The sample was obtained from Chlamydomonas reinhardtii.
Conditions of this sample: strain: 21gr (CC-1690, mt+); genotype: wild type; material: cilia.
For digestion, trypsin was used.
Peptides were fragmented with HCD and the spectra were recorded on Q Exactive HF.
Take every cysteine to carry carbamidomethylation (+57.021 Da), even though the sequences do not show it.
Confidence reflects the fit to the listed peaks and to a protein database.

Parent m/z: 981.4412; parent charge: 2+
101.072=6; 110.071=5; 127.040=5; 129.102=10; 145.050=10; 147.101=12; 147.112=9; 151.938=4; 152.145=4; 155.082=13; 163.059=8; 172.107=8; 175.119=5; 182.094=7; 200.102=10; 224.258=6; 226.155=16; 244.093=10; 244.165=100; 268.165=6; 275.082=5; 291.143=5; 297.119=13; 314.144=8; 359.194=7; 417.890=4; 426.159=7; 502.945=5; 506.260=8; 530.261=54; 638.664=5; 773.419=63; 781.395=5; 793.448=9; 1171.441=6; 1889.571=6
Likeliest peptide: QANEGDCNTAQPGIFDPK
Assignment confidence: 90%
Mods: only the fixed ones
Precursor error: +4.8 ppm
Intensity explained: 79%
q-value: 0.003
Precursor neutral mass: 1960.868 Da
Peak assignments:
147.112	y1
244.165	y2
359.194	y3
506.260	y4
773.419	y7
200.102	b2
314.144	b3
129.102	y1-H2O
226.155	y2-H2O
182.094	b2-H2O
297.119	b3-NH3
426.159	b4-NH3
1171.441	b11-H2O
101.072	a1
172.107	a2
155.082	internal PG
244.093	internal NE
268.165	internal PGI
275.082	internal CN
530.261	internal PGIFD